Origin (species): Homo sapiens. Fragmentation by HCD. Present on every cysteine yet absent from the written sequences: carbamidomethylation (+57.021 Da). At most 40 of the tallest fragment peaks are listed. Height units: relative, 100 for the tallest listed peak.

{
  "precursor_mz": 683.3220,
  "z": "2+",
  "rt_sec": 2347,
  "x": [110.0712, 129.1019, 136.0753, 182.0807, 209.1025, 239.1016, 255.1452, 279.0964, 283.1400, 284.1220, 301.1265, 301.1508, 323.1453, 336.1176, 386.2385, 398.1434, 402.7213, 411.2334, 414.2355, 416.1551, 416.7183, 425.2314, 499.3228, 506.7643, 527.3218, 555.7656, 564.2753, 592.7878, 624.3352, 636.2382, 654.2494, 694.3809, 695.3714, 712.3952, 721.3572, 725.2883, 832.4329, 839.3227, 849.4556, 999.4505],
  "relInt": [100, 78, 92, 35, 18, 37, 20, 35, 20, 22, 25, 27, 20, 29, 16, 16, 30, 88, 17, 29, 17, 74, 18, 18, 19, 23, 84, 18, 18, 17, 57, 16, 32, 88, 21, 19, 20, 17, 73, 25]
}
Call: KGDLLNAHYDGY - 99%
Chemical formula: C61H88N16O20; Species: Homo sapiens; Neutral mass: 1364.629 Da; Residues the ladder does not order: K1-D3
Explained peaks: [(110.0712, "immonium H"), (136.0753, "immonium Y"), (712.3952, "b7+"), (564.2753, "b10++"), (425.2314, "b8++"), (849.4556, "b8+"), (654.2494, "y5+"), (239.1016, "y2+"), (279.0964, "internal YD"), (182.0807, "y1+"), (695.3714, "b7-NH3+"), (416.1551, "internal HYD"), (336.1176, "y3-H2O+"), (301.1508, "b3+"), (301.1265, "internal HY"), (555.7656, "b10-NH3++"), (284.1220, "b3-NH3+"), (283.1400, "b3-H2O+"), (323.1453, "internal NAH"), (832.4329, "b8-NH3+"), (725.2883, "y6+"), (527.3218, "b5+"), (624.3352, "b6-NH3+"), (592.7878, "b11++"), (209.1025, "internal AH"), (499.3228, "a5+"), (506.7643, "b9++"), (414.2355, "b4+"), (839.3227, "y7+"), (636.2382, "y5-H2O+"), (416.7183, "b8-NH3++"), (694.3809, "b7-H2O+"), (386.2385, "a4+")]